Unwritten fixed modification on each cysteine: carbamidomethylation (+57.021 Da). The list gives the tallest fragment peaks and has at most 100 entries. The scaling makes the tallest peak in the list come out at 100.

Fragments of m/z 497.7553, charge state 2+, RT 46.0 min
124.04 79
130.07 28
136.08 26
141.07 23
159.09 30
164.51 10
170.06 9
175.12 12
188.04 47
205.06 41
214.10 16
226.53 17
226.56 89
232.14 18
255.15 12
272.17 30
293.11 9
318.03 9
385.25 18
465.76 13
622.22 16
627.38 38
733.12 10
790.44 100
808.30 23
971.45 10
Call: GM(+15.99)YEILPR
Probability correct: 0.99
Molecular formula: C44H71N11O13S
Calculated mass: 993.4954 Da
Mass error: +0.7 ppm
Backbone bonds with an ion: 5 of 7
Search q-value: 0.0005
From protein: Nucleotide-binding protein (SAMN02745226_00304, A0A1M7RXR4)
Protein positions: 178-185
Species: Fervidobacterium gondwanense
Measured neutral mass: 993.496 Da
Residues whose order the peaks leave open: G1-M2, E4-I5
Peak annotations: 136.08 [Y immonium], 141.07 [b2-CH4SO], 175.12 [y1], 205.06 [b2], 255.15 [y2-NH3], 272.17 [y2], 385.25 [y3], 465.76 [parent-CH4SO 2+], 627.38 [y5], 790.44 [y6]

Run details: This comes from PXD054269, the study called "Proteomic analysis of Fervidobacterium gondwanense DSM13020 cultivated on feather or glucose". Material from Fervidobacterium gondwanense DSM 13020 was analysed. Recorded for this sample: strain: DSM 13020; genome: CP126501. Digest: trypsin. Mass spectrometer used: Orbitrap Exploris 480.